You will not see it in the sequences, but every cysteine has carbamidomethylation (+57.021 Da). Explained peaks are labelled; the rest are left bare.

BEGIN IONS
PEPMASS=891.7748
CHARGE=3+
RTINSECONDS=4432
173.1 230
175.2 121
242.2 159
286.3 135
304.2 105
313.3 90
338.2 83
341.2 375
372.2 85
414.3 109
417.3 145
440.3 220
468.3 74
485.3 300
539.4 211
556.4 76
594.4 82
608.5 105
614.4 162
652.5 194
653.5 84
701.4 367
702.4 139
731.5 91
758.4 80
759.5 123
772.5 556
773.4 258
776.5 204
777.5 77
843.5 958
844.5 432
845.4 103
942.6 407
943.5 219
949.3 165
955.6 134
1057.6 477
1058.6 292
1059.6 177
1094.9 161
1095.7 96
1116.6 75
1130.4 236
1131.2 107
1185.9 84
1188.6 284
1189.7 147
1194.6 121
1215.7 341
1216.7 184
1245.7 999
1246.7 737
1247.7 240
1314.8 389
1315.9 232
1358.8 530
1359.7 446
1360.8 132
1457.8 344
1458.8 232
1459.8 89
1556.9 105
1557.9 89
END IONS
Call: not identified

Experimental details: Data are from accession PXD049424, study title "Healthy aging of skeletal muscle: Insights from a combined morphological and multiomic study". The sample was sourced from Homo sapiens. Experimental condition: material: skeletal muscle biopsy; clinical group: healthy (no neuromuscular disorder); extract: whole tissue protein lysate, tryptic digest. Proteins were digested with trypsin. Acquisition: HCD on Orbitrap Fusion Lumos. Low-resolution MS/MS; allow 0.5 m/z on fragment masses.